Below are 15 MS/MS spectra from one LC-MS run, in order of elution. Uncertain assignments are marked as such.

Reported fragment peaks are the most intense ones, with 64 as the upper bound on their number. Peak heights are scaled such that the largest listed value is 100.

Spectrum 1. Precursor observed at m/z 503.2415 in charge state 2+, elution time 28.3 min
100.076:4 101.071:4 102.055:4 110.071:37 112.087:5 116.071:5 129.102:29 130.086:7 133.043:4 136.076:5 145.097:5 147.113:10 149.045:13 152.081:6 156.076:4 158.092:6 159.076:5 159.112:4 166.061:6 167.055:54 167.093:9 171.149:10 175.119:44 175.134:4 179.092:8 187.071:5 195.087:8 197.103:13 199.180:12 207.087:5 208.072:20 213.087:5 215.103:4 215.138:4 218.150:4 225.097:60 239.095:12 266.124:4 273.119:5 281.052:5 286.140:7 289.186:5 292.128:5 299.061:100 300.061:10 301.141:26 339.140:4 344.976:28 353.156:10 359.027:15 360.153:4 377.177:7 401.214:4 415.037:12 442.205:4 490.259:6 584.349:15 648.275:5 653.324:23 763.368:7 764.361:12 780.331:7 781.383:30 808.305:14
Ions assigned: {"y1 +R": 175.119, "y3 +SD": 377.177, "y4 +I": 490.259, "y5 +Y": 653.324, "y6 +Q": 781.383, "b2 +SH": 225.097, "b3 +Q": 353.156, "y1-NH3": 158.092, "y2-NH3": 273.119, "y3-NH3": 360.153, "y6-H2O": 763.368, "y6-NH3": 764.361, "b2-H2O": 207.087, "a2": 197.103, "Q immonium": 101.071, "H immonium": 110.071, "R-NH3 immonium": 112.087, "Y immonium": 136.076}
Candidate: SHQYISDR
How sure: 99%
PTMs: none | Cleavages seen: 5 of 7 | Measured neutral mass: 1004.468 Da

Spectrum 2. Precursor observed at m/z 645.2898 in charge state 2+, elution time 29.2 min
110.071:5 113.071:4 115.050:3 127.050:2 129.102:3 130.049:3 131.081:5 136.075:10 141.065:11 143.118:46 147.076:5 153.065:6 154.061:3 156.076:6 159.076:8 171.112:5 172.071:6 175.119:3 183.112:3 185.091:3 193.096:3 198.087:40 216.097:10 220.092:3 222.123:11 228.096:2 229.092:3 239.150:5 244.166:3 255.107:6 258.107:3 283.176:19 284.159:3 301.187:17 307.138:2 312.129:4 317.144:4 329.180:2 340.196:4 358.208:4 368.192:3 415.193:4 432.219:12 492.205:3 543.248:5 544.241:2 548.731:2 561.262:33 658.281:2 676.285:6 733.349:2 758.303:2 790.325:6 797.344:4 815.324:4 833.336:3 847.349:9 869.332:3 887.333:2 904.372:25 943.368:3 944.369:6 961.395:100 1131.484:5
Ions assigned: {"y1 +Q": 147.076, "y3 +RE": 432.219, "y4 +E": 561.262, "y5 +D": 676.285, "y6 +N": 790.325, "y7 +G": 847.349, "y8 +G": 904.372, "y9 +G": 961.395, "y11 +GI": 1131.484, "b2 +GT": 159.076, "b3 +G": 216.097, "b4 +I": 329.180, "y1-NH3": 130.049, "y2-H2O": 258.107, "y3-NH3": 415.193, "y4-H2O": 543.248, "y4-NH3": 544.241, "y5-H2O": 658.281, "y8-NH3": 887.333, "y9-H2O": 943.368, "y9-NH3": 944.369, "b2-H2O": 141.065, "b3-H2O": 198.087, "b5-H2O": 368.192, "a2": 131.081, "a4": 301.187, "int(GG)": 115.050, "int(GI-CO)": 143.118, "int(GI)": 171.112, "int(GN)": 172.071, "int(GGN)": 229.092}
Candidate: GTGIGGGNDEREQ
How sure: 99%
PTMs: none | Cleavages seen: 10 of 12 | Measured neutral mass: 1288.565 Da

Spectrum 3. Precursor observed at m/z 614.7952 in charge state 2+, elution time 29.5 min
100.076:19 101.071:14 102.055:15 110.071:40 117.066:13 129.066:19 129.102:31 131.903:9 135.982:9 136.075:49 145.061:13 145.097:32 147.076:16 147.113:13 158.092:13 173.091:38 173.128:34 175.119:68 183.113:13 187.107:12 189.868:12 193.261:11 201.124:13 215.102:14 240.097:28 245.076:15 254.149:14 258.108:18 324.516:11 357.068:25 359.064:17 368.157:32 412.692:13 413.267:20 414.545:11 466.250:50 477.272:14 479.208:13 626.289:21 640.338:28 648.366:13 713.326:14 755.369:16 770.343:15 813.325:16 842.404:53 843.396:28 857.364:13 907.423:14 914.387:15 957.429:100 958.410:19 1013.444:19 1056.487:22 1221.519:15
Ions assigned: {"y1 +R": 175.119, "y4 +SSK": 477.272, "y5 +Y": 640.338, "y6 +D": 755.369, "y7 +S": 842.404, "y8 +D": 957.429, "y8++": 479.208, "y9 +V": 1056.487, "b2 +AT": 173.091, "y1-NH3": 158.092, "y7-H2O++": 412.692, "b3-H2O": 254.149, "a2": 145.097, "Y immonium": 136.075}
Candidate: ATVDSDYSSKR
How sure: 99%
PTMs: none | Cleavages seen: 7 of 10 | Measured neutral mass: 1227.576 Da

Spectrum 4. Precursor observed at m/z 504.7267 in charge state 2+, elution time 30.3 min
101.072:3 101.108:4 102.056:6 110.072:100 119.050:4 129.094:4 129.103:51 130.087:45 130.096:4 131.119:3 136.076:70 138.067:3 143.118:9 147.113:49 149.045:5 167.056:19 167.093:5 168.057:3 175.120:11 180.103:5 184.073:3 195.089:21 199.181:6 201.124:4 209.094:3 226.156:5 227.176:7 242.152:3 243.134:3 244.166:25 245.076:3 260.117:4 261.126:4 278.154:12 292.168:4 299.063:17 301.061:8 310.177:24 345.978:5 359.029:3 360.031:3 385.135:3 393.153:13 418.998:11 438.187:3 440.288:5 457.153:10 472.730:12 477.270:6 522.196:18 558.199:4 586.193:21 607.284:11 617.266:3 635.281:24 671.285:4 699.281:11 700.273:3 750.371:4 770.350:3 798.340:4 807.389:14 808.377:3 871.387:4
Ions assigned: {"y1 +K": 147.113, "y2 +Y": 310.177, "y7": 871.387, "b2 +HG": 195.089, "b4 +M(+15.99)D": 457.153, "b5 +E": 586.193, "b6 +L": 699.281, "y1-H2O": 129.103, "y1-NH3": 130.087, "y2-H2O": 292.168, "y6-CH4SO": 750.371, "y7-CH4SO": 807.389, "b4-CH4SO": 393.153, "b5-CH4SO": 522.196, "b6-CH4SO": 635.281, "b7-CH4SO": 798.340, "a2": 167.093, "a5": 558.199, "a6": 671.285, "prec-CH4SO++": 472.730, "int(EL)": 243.134, "int(DE)": 245.076, "K immonium": 101.108, "E immonium": 102.056, "H immonium": 110.072, "Y immonium": 136.076}
Candidate: HGM(+15.99)DELYK
How sure: 99%
PTMs: oxidation on M3 | Cleavages seen: 6 of 7 | Protein's organism: Aequorea victoria | Measured neutral mass: 1007.439 Da

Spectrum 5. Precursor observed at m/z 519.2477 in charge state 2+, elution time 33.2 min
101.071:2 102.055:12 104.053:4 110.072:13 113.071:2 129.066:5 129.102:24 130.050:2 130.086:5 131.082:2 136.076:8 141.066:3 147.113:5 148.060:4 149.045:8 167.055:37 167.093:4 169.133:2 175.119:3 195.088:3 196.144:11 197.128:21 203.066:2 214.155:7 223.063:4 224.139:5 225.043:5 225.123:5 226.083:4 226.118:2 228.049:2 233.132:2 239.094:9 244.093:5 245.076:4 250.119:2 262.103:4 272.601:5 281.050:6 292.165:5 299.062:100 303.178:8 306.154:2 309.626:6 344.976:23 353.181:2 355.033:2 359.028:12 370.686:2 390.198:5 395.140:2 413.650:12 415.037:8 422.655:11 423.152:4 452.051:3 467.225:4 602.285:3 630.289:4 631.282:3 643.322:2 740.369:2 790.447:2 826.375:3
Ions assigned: {"y1 +E": 148.060, "y2 +N": 262.103, "y3 +K": 390.198, "y1-H2O": 130.050, "y2-H2O": 244.093, "y2-NH3": 245.076, "b2-H2O": 224.139, "b2-NH3": 225.123, "b3-H2O": 353.181, "b4-H2O": 467.225, "b5-H2O": 630.289, "b5-NH3": 631.282, "a1": 101.071, "a2": 214.155, "E immonium": 102.055, "Y immonium": 136.076}
Candidate: QLENYKNE
How sure: 65%
Measured neutral mass: 1036.481 Da

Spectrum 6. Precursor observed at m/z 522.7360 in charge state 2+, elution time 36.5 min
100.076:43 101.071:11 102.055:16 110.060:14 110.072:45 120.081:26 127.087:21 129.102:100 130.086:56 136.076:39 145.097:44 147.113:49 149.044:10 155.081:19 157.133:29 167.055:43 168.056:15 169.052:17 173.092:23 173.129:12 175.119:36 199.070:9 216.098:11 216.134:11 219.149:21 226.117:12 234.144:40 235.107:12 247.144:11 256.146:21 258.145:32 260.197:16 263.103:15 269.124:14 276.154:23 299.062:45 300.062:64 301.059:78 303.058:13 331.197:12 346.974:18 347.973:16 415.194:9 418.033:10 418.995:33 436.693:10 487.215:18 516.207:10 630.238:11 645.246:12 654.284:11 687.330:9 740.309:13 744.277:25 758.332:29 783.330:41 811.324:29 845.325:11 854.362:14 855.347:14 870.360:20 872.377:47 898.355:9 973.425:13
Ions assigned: {"y1 +K": 147.113, "y2 +S": 234.144, "y5 +E(+21.98)ME": 645.246, "y6 +L": 758.332, "y7 +N": 872.377, "y7++": 436.693, "y8 +T": 973.425, "y8++": 487.215, "b2 +AT": 173.092, "b7": 811.324, "b8 +S": 898.355, "y1-H2O": 129.102, "y1-NH3": 130.086, "y2-H2O": 216.134, "y7-H2O": 854.362, "y7-NH3": 855.347, "b2-H2O": 155.081, "b3-H2O": 269.124, "a2": 145.097, "a7": 783.330, "a8": 870.360, "E immonium": 102.055}
Candidate: ATNLEMESK and a sodium ion in place of a proton (+21.982 Da), position not fixed by the fragments
How sure: 90%
Protein's organism: Arabidopsis thaliana | Measured neutral mass: 1043.457 Da

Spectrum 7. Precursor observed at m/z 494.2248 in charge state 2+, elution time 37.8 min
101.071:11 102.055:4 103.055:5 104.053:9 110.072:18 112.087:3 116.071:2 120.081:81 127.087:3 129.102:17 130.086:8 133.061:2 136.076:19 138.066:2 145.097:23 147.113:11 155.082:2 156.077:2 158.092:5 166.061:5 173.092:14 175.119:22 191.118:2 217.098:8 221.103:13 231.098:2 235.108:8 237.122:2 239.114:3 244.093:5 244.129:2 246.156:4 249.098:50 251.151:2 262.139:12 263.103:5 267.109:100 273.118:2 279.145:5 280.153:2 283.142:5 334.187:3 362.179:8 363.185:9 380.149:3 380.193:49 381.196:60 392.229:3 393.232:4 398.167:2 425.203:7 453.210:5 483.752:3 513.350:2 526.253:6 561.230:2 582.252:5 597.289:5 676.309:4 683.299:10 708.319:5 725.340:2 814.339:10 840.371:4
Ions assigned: {"y1 +K": 147.113, "y2 +D": 262.139, "y3 +Y": 425.203, "y4 +T": 526.253, "y5 +A": 597.289, "y6 +Q": 725.340, "y7 +D": 840.371, "b2 +FD": 263.103, "y1-H2O": 129.102, "y1-NH3": 130.086, "y2-H2O": 244.129, "y6-NH3": 708.319, "a2": 235.108, "Q immonium": 101.071, "F immonium": 120.081, "Y immonium": 136.076}
Candidate: FDQATYDK
How sure: 98%
PTMs: none | Cleavages seen: 7 of 7 | Measured neutral mass: 986.435 Da

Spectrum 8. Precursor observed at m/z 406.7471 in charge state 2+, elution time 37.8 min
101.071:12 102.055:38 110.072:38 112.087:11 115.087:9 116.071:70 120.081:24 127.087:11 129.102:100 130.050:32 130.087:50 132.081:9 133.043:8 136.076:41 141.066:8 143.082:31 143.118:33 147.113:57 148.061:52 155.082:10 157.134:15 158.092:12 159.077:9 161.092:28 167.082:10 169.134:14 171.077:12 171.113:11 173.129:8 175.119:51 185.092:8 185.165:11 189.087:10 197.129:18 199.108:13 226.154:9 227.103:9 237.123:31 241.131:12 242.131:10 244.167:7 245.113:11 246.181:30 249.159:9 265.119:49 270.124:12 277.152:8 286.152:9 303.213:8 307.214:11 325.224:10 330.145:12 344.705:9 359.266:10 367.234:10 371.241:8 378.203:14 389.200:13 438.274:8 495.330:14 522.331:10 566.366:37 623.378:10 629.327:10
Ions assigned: {"y1 +E": 148.061, "y4 +AAV": 389.200, "b2 +KP": 226.154, "b3 +V": 325.224, "b5 +VA": 495.330, "b6 +A": 566.366, "y1-H2O": 130.050, "b3-H2O": 307.214, "E immonium": 102.055}
Candidate: KPVVAAVE
How sure: 85%
PTMs: none | Cleavages seen: 6 of 7 | Measured neutral mass: 811.480 Da

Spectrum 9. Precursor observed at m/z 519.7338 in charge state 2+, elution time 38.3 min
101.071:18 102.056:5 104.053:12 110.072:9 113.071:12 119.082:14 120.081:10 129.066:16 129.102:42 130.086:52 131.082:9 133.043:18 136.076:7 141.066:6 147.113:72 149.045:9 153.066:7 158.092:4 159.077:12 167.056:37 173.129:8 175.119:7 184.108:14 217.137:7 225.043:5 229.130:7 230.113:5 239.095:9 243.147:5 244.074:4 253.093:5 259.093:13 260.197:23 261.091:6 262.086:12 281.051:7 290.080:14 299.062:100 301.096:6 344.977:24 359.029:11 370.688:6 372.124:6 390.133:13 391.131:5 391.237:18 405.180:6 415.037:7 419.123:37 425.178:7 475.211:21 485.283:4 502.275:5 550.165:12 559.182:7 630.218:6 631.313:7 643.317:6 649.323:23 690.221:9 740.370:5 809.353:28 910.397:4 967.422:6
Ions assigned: {"y1 +K": 147.113, "y2 +I": 260.197, "y3 +M": 391.237, "y5 +EE": 649.323, "y6 +C(+57.02)": 809.353, "y6++": 405.180, "y7 +T": 910.397, "y8 +G": 967.422, "b2 +AG": 129.066, "b3 +T": 230.113, "y1-H2O": 129.102, "y1-NH3": 130.086, "y4-H2O": 502.275, "y5-H2O": 631.313, "y8-H2O++": 475.211, "b6-H2O": 630.218, "a2": 101.071, "int(EEM-H2O)": 372.124, "int(EEM)": 390.133, "int(TC(+57.02)E)": 391.131, "int(C(+57.02)EE)": 419.123, "int(C(+57.02)EEM)": 550.165, "E immonium": 102.056, "M immonium": 104.053, "C(cam) immonium": 133.043}
Candidate: AGTC(+57.02)EEMIK
How sure: 50%
Other possibilities: AGTC(+57.02)EEMLK (50%)
Measured neutral mass: 1037.453 Da

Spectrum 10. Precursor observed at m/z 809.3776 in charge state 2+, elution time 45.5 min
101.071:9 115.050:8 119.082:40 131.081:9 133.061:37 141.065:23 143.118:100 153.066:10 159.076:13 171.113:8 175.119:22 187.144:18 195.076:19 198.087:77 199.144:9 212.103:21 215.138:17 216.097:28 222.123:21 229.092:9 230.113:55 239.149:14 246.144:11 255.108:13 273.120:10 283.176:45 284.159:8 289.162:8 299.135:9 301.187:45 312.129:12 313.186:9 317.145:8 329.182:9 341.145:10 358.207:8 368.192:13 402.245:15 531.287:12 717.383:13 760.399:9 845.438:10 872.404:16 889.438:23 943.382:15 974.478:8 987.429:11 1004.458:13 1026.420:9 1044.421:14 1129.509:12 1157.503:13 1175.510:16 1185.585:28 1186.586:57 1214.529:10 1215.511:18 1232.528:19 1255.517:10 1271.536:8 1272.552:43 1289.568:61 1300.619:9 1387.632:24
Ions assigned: {"y1 +N": 133.061, "y2 +L": 246.144, "y6": 760.399, "y7 +E": 889.438, "y8 +D": 1004.458, "y10 +GN": 1175.510, "y11 +G": 1232.528, "y12 +G": 1289.568, "b2 +GT": 159.076, "b3 +G": 216.097, "b4 +I": 329.182, "b13": 1271.536, "y1-H2O": 115.050, "y7-NH3": 872.404, "y8-NH3": 987.429, "y10-H2O": 1157.503, "y11-H2O": 1214.529, "y11-NH3": 1215.511, "y12-NH3": 1272.552, "b2-H2O": 141.065, "b3-H2O": 198.087, "b5-H2O": 368.192, "a2": 131.081, "a4": 301.187, "int(GGN)": 229.092, "Q immonium": 101.071}
Candidate: GTGIGGGNDEREQTLN
How sure: 99%
PTMs: none | Cleavages seen: 11 of 15 | Measured neutral mass: 1616.741 Da

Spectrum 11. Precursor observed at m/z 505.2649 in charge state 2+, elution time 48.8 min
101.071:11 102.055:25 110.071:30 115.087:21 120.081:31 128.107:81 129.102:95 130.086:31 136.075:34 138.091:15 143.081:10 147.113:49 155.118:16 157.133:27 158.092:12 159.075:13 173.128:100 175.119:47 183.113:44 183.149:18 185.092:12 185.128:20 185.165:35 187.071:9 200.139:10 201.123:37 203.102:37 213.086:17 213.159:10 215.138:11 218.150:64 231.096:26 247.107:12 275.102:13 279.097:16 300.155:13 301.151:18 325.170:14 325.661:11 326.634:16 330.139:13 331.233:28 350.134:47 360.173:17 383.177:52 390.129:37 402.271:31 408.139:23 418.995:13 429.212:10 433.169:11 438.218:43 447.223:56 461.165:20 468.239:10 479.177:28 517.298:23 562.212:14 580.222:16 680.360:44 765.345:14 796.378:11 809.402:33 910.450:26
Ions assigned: {"y1 +K": 147.113, "y2 +A": 218.150, "y3 +I": 331.233, "y4 +A": 402.271, "y5 +D": 517.298, "y6 +Y": 680.360, "y7 +E": 809.402, "y8 +T": 910.450, "b2 +VT": 201.123, "y1-H2O": 129.102, "y1-NH3": 130.086, "y2-H2O": 200.139, "b2-H2O": 183.113, "a2": 173.128, "int(DAI)": 300.155, "int(YDA)": 350.134, "int(EYD-H2O)": 390.129, "int(EYD)": 408.139, "int(EYDA)": 479.177, "E immonium": 102.055, "Y immonium": 136.075}
Candidate: VTEYDAIAK
How sure: 99%
PTMs: none | Cleavages seen: 8 of 8 | Measured neutral mass: 1008.515 Da

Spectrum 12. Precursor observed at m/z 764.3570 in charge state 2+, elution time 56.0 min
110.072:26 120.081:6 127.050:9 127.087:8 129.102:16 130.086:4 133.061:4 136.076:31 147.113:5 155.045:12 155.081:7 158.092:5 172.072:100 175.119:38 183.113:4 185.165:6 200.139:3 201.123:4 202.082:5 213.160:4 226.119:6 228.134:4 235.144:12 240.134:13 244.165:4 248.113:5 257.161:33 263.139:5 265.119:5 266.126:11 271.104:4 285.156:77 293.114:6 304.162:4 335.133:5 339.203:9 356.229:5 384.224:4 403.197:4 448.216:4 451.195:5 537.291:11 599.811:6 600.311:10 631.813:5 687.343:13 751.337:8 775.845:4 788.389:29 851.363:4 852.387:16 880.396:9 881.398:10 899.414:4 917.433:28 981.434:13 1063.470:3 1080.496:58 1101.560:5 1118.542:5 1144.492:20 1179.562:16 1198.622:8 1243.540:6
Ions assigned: {"y1 +R": 175.119, "y2 +E": 304.162, "y3 +M(+15.99)": 451.195, "y6 +SNV": 751.337, "y7 +T": 852.387, "y8 +E": 981.434, "y9 +Y": 1144.492, "b2 +GN": 172.072, "b3 +I": 285.156, "b4 +V": 384.224, "y1-NH3": 158.092, "y5-CH4SO": 600.311, "y6-CH4SO": 687.343, "y7-CH4SO": 788.389, "y8-CH4SO": 917.433, "y9-CH4SO": 1080.496, "y10-CH4SO": 1179.562, "b2-NH3": 155.045, "a3": 257.161, "a4": 356.229, "int(IV-CO)": 185.165, "int(NI-CO)": 200.139, "int(SN)": 202.082, "int(IV)": 213.160, "int(NI)": 228.134, "int(VY-CO)": 235.144, "int(VY)": 263.139, "int(YE-CO)": 265.119, "int(YE)": 293.114, "Y immonium": 136.076}
Candidate: GNIVYETSNVM(+15.99)ER
How sure: 99%
PTMs: oxidation on M11 | Cleavages seen: 9 of 12 | Measured neutral mass: 1526.699 Da

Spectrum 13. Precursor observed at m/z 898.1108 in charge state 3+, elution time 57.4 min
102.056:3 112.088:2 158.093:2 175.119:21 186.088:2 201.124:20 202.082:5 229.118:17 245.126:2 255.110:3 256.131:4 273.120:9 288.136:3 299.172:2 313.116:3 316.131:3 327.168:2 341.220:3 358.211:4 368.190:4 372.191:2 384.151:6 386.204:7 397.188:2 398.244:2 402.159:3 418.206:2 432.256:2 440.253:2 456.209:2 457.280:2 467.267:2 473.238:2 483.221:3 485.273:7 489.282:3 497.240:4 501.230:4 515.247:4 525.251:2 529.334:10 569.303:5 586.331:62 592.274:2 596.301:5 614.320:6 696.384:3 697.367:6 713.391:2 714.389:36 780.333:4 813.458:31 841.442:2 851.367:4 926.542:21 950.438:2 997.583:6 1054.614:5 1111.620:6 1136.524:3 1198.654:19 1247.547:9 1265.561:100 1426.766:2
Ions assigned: none made
Candidate: unidentified
Measured neutral mass: 2691.311 Da

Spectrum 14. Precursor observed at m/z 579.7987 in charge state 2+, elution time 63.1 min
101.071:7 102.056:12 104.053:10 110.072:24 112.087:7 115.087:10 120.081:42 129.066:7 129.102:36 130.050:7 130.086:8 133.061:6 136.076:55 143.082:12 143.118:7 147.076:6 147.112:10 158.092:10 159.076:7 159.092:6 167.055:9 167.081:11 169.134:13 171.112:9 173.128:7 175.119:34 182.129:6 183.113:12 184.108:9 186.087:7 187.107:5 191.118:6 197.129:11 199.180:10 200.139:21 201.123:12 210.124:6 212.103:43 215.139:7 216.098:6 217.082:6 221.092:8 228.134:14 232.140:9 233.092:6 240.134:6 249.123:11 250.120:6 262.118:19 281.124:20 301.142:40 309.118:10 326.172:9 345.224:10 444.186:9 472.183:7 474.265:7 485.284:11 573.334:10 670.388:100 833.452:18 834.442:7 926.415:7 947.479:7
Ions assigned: {"y1 +R": 175.119, "y2 +G": 232.140, "y3 +L": 345.224, "y4 +E": 474.265, "y5 +V": 573.334, "y6 +P": 670.388, "y7 +Y": 833.452, "b3 +GGP": 212.103, "y1-NH3": 158.092, "b4-NH3": 309.118, "b5-NH3": 472.183, "a3": 184.108, "int(PVE)": 326.172, "E immonium": 102.056, "R-NH3 immonium": 112.087, "Y immonium": 136.076}
Candidate: GGPNYPVELGR
How sure: 99%
PTMs: none | Cleavages seen: 8 of 10 | Measured neutral mass: 1157.583 Da

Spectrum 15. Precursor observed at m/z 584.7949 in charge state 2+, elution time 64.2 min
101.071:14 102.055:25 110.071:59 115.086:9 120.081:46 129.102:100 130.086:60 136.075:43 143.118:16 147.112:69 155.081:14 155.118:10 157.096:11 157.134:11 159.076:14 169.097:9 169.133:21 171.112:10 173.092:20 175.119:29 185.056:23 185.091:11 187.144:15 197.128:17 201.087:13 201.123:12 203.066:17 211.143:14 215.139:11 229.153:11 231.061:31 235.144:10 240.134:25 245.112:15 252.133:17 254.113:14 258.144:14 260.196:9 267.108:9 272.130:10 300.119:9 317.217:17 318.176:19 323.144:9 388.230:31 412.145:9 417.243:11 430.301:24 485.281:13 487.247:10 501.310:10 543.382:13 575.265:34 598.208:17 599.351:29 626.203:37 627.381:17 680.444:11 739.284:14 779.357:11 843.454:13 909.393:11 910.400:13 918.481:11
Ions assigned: {"y1 +K": 147.112, "y2 +I": 260.196, "y3 +G": 317.217, "y4 +L": 430.301, "y5 +I": 543.382, "y6 +H": 680.444, "b2 +DD": 231.061, "b5 +EEH": 626.203, "b6 +I": 739.284, "b8 +LG": 909.393, "y1-H2O": 129.102, "y1-NH3": 130.086, "a2": 203.066, "a5": 598.208, "E immonium": 102.055, "H immonium": 110.071}
Candidate: DDEEHILGIK
How sure: 99%
PTMs: none | Cleavages seen: 7 of 9 | Measured neutral mass: 1167.575 Da

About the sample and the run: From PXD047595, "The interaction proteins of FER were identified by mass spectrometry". This sample is of Arabidopsis thaliana origin. Bead-bound IP proteins denatured in GdmCl, filter-aided (10 kDa) trypsin digestion, C18 StageTip desalting; nano-LC C18 90 min gradient on Q Exactive Plus, top-20 DDA HCD. The enzyme used for digestion was trypsin. Data were collected with HCD fragmentation on Q Exactive Plus.